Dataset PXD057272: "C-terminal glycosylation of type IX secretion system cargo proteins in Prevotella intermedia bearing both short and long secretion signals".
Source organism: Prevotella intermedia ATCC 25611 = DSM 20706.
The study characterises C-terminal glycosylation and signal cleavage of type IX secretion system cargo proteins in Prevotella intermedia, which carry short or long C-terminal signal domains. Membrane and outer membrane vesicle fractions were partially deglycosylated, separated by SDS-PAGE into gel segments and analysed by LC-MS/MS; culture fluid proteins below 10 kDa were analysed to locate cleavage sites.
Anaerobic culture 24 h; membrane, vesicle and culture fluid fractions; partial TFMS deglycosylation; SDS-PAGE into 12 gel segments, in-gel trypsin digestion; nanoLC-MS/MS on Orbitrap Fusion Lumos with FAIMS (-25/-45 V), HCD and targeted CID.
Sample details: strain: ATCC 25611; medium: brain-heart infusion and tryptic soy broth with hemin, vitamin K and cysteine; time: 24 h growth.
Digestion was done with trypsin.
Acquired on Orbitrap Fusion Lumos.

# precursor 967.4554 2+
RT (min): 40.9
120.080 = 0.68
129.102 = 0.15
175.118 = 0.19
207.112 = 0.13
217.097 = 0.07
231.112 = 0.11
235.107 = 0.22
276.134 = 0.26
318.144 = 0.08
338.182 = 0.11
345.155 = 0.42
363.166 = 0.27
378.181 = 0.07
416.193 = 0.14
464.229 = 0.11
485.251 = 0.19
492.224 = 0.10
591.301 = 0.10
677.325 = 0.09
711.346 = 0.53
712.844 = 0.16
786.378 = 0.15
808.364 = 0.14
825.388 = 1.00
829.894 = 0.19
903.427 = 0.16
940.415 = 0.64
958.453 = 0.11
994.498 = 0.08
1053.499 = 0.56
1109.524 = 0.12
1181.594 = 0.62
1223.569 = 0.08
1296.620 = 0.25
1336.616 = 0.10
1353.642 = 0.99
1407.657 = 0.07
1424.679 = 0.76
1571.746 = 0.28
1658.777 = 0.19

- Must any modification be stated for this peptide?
  Modifications to report: none.

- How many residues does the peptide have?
  17 residues in total.

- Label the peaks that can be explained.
  825.39 (y6), 1353.64 (y11), 1424.68 (y12), 120.08 (imm. F), 940.42 (y7), 1181.59 (y9), 1053.50 (y8), 711.35 (y5), 345.16 (b4-H2O), 1571.75 (y13), 363.17 (b4), 276.13 (b3), 1296.62 (y10), 235.11 (internal FS), 1658.78 (y14), 485.25 (y3), 175.12 (y1), 829.89 (y14²⁺), 712.84 (y12²⁺), 903.43 (y15²⁺), 786.38 (y13²⁺), 808.36 (y6-NH3), 207.11 (internal FS-CO), 1109.52 (b11), 958.45 (precursor-H2O²⁺), 338.18 (y2), 591.30 (y9²⁺), 492.22 (b5-H2O), 1336.62 (y11-NH3), 677.33 (y11²⁺), 994.50 (b10), 1223.57 (b12), 1407.66 (y12-NH3), 217.10 (internal FS-H2O)

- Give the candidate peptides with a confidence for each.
  1) GAFSFAGDKIDNPEFYR: very high

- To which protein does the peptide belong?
  Peroxiredoxin (CTI18_03220, A0A2G8IA87), residues 65 to 81 (other genes whose proteins hold it: 7).

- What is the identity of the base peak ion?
  What appears at m/z 825.388 is y6, namely the last 6 residues (NPEFYR), charge 1+.

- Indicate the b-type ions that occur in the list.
  b3, b4, b10, b11 and b12.

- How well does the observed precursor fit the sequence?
  That is an error of -2.3 ppm, since the calculated m/z is 967.4576.